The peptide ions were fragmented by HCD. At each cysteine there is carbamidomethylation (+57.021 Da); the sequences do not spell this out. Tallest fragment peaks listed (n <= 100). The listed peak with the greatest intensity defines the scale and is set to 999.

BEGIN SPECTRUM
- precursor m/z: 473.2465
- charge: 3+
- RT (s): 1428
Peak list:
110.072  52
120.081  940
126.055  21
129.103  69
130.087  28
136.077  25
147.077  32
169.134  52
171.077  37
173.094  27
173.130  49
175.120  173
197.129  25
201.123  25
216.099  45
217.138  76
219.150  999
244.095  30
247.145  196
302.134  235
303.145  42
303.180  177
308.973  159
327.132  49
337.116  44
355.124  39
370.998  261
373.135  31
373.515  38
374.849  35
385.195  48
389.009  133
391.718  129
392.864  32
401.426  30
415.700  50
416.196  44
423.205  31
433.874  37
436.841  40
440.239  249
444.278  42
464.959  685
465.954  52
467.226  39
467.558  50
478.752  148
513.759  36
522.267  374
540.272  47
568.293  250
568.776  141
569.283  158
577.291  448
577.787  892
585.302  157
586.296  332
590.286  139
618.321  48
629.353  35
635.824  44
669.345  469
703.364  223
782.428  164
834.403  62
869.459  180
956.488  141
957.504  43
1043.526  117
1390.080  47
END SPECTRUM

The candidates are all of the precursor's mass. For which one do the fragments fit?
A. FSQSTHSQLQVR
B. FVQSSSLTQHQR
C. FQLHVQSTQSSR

FVQSSSLTQHQR, candidate B. Match counts for b and y ions: 2 for A, 15 for B and 2 for C.

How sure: 0.99
Peaks accounted for: immonium H = 110.072, immonium F = 120.081, internal-SL-CO = 173.130, y1 = 175.120, internal-SL = 201.123, internal-QS = 216.099, a2 = 219.150, b2 = 247.145, y2 = 303.180, y6^2 = 391.718, y3-NH3 = 423.205, y3 = 440.239, y8^2 = 478.752, y9-NH3^2 = 513.759, y9^2 = 522.267, y4 = 568.293, y10-H2O^2 = 577.291, y10-NH3^2 = 577.787, y10^2 = 586.296, y11^2 = 635.824, y5 = 669.345, y6 = 782.428, y7 = 869.459, y8 = 956.488, y9 = 1043.526